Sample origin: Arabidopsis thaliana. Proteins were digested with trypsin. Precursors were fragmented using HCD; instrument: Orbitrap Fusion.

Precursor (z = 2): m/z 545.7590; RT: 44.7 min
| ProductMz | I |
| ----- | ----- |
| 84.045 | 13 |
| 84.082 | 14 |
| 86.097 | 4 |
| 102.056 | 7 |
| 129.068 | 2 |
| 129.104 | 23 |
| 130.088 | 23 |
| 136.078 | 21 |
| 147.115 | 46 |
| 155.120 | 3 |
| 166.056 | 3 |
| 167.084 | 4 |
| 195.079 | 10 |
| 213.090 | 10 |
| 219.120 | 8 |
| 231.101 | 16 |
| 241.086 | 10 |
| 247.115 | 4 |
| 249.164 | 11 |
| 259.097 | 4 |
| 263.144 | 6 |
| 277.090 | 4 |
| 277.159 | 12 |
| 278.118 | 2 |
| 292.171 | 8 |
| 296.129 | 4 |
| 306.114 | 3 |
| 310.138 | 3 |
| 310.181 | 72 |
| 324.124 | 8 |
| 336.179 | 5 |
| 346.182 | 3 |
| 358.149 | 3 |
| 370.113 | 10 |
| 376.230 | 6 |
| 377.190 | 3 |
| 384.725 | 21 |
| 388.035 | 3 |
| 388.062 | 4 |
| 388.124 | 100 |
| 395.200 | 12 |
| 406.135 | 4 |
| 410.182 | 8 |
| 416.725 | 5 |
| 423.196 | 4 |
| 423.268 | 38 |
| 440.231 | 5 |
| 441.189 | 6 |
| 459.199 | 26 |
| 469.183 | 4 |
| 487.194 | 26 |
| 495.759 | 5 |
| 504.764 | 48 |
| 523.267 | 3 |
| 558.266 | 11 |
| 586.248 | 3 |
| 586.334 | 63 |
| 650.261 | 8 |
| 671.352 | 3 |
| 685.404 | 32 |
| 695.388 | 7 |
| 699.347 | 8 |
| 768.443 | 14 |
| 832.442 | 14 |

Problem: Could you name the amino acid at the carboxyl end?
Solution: Lysine (K).

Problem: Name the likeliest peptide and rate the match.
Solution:
  EEM(ox)VYLYK [99%]

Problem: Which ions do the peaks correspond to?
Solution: 388.124 (b3-18), 310.181 (y2), 586.334 (y4), 147.115 (y1), 423.268 (y3), 685.404 (y5), 487.194 (b4-18), 130.088 (y1-17), 129.104 (y1-18), 136.078 (immonium Y), 384.725 (y6-64^2+), 231.101 (a2), 832.442 (y6), 84.082 (immonium K-17), 768.443 (y6-64), 84.045 (immonium E-18), 277.159 (internal-YL), 249.164 (internal-YL-28), 241.086 (b2-18), 410.182 (internal-M(ox)VY), 292.171 (y2-18), 650.261 (b5-18), 219.120 (internal-M(ox)V-28), 102.056 (a1), 376.230 (internal-VYL), 263.144 (internal-VY), 416.725 (y6^2+), 277.090 (internal-EM(ox)), 406.135 (b3), 259.097 (b2), 86.097 (immonium L/I), 247.115 (internal-M(ox)V), 523.267 (internal-M(ox)VYL)

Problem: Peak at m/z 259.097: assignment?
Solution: What appears at m/z 259.097 is b2, namely the first 2 residues (EE), charge 1+.

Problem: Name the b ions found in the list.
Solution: b2 and b3.